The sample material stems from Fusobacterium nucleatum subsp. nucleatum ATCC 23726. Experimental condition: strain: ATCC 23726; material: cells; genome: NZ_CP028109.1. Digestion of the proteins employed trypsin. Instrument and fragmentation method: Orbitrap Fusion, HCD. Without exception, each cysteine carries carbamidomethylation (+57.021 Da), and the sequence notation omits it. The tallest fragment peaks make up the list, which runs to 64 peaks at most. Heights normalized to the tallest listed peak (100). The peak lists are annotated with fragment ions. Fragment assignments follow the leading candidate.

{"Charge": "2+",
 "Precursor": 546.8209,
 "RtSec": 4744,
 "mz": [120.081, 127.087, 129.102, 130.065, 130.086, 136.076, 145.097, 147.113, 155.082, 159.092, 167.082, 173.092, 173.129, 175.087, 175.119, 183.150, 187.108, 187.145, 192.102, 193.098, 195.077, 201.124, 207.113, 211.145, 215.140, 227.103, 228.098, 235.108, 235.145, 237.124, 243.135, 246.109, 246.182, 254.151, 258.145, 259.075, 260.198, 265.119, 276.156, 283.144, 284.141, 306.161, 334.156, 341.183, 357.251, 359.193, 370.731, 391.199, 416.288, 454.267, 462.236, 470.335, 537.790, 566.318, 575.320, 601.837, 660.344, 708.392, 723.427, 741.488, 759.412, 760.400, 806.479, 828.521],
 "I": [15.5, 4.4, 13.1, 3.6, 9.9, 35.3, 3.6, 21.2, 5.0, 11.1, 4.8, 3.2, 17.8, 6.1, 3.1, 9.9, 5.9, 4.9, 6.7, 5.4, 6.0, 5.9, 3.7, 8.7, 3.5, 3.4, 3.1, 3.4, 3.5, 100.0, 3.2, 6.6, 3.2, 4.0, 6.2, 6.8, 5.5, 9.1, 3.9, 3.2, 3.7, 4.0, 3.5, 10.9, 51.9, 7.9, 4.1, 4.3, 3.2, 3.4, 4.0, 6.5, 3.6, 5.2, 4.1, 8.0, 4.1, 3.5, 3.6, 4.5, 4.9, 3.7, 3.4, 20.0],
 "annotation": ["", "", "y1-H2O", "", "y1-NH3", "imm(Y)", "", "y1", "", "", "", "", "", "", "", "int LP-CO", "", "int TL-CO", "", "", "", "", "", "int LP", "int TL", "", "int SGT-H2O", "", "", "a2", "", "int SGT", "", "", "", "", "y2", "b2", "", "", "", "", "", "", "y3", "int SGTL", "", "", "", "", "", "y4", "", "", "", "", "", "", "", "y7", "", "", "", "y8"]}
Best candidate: TYSGTLLPIK
Confidence: 99%
PTMs: none; Chemical formula: C51H85N11O15; Theoretical neutral mass: 1091.6227 Da; Error: +4.2 ppm; Share of listed intensity explained: 58%; Backbone bonds with an ion: 6 of 9; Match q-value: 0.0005; Measured neutral mass: 1091.627 Da; Residues whose order the peaks leave open: T1-Y2, G4-L6